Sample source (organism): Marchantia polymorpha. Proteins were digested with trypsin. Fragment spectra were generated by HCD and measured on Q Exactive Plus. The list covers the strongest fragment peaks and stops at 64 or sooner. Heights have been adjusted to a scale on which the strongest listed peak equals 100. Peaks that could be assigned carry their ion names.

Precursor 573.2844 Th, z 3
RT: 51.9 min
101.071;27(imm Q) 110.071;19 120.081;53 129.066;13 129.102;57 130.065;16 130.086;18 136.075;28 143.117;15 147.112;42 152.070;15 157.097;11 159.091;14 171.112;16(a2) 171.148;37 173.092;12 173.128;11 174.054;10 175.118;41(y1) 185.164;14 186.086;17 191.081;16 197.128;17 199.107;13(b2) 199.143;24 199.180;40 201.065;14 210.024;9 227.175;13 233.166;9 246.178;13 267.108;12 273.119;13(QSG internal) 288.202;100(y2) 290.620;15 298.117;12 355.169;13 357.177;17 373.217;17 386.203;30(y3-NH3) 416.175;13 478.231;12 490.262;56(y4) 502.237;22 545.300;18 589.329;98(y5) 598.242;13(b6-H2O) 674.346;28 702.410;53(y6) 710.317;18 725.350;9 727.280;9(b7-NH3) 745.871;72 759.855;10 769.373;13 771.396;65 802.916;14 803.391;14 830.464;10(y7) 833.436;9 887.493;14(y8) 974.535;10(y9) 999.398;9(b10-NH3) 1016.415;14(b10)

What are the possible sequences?
  PTDNSTQSGQIVSDIR (99%)

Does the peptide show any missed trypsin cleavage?
Count: 0.

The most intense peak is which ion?
The ion observed at m/z 288.202 is y2. It represents the last 2 residues (IR), charge 1+.